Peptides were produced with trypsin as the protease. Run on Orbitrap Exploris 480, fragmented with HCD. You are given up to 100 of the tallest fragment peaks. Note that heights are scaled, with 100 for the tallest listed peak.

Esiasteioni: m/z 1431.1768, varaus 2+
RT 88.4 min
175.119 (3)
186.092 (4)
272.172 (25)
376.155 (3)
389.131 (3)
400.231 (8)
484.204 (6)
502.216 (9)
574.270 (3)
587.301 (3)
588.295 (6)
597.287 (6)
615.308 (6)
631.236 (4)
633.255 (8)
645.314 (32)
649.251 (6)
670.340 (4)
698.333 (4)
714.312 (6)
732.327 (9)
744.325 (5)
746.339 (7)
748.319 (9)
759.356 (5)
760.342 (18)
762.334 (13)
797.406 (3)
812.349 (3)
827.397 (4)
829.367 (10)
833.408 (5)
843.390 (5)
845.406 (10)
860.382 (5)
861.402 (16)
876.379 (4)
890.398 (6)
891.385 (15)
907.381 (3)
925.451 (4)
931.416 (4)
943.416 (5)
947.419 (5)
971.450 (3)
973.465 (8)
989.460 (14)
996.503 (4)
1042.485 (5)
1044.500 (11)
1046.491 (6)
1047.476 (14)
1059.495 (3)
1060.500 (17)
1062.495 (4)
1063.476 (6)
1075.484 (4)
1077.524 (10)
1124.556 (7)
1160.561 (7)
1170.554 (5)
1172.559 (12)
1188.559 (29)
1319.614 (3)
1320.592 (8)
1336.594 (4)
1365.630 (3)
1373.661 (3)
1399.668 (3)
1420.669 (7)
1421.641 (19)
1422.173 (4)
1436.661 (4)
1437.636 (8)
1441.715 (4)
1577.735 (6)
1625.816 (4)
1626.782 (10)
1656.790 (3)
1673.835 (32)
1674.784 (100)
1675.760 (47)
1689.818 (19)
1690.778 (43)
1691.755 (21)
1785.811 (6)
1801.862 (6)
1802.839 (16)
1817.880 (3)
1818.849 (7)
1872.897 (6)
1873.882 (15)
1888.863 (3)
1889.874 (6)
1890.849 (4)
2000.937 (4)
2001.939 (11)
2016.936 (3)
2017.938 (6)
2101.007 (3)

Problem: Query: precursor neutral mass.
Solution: The calculation (m/z − 1.00728) × 2 returns 2860.339 Da.

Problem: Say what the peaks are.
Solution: y1+ (175.119) | y2+ (272.172) | y3+ (400.231) | y5+ (588.295) | y6+ (645.314) | y7+ (759.356) | y8+ (890.398) | y10+ (1046.491) | y12+ (1319.614) | y17+ (1801.862) | y19+ (2000.937) | b5+ (502.216) | b6+ (615.308) | b7+ (762.334) | b8+ (861.402) | b9+ (989.460) | b10+ (1060.500) | b11+ (1188.559) | b14+ (1441.715) | b18+ (1872.897) | y26-H2O++ (1365.630) | b5-H2O+ (484.204) | b6-H2O+ (597.287) | b7-CH4SO+ (698.333) | b7-H2O+ (744.325) | b8-CH4SO+ (797.406) | b8-H2O+ (843.390) | b9-H2O+ (971.450) | b10-CH4SO+ (996.503) | b10-H2O+ (1042.485) | b11-CH4SO+ (1124.556) | b11-H2O+ (1170.554) | a6+ (587.301) | a8+ (833.408) | a11+ (1160.561) | parent-H2O++ (1422.173) | int. DLM[Oxidation] (376.155) | int. SGED (389.131)

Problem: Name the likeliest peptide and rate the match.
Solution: ISGEDLM[Oxidation]VQAQPGVTC[Carbamidomethyl]LGVMNGGMQPR (firm, 99%)

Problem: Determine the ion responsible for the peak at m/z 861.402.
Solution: The peak at m/z 861.402 is assigned to b8+, which represents the first 8 residues (ISGEDLMV), charge 1+.